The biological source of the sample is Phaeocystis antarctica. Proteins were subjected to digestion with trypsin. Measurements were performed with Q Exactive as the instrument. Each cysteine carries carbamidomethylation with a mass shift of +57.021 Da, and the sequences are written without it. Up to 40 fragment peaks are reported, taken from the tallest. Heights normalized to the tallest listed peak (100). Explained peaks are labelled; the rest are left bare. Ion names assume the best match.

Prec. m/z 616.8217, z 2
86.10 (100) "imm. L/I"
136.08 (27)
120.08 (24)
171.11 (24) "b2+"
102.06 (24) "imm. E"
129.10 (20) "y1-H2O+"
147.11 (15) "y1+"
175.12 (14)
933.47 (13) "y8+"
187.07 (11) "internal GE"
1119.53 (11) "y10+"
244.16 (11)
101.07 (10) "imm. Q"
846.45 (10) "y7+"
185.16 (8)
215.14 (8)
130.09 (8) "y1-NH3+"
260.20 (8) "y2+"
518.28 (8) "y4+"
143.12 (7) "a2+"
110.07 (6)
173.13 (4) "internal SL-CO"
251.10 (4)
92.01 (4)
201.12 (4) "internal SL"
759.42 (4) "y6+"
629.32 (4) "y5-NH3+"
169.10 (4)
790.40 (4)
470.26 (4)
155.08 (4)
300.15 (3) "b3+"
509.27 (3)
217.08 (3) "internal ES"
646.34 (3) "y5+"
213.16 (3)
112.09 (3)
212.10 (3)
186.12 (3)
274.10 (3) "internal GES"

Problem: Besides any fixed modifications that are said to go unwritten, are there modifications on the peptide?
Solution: No.

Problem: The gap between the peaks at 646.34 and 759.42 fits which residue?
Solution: The gap is 113.08, which matches leucine or isoleucine (L/I), residue mass 113.08.

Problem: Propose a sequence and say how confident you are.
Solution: LGESSLQEELK (99%)

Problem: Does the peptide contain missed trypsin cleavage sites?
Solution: None present.

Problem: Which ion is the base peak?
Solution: m/z 86.10 is due to imm. L/I, that is, the immonium ion of leucine or isoleucine.